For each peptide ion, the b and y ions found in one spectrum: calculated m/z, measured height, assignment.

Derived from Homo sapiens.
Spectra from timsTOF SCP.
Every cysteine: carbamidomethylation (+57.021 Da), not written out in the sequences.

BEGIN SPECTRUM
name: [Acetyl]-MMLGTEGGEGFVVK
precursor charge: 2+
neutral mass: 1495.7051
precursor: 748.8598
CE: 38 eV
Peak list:
'305.099','9999' b2;
'418.183','5805' b3;
'475.204','3567' b4;
'549.340','7690' y5;
'792.425','5385' y8;
'921.468','3357' y9;
'1022.515','5312' y10;
'1079.537','1748' y11
END SPECTRUM

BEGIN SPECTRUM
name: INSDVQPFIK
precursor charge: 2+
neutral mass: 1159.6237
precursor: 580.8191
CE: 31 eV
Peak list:
'260.197','3051' y2;
'430.193','4492' b4;
'504.318','7543' y4;
'632.377','9999' y5;
'731.445','6523' y6;
'901.441','2795' b8;
'933.504','8476' y8;
'1047.547','8559' y9
END SPECTRUM

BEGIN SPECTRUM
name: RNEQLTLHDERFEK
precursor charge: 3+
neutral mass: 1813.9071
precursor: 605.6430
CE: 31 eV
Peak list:
'264.630','7997' b4²⁺;
'423.224','5156' y3;
'528.253','6459' b4;
'537.272','9999' y8²⁺;
'554.281','8691' b9²⁺;
'641.337','9535' b5;
'708.367','1692' y5;
'742.384','5385' b6;
'823.394','9535' y6;
'960.453','3691' y7
END SPECTRUM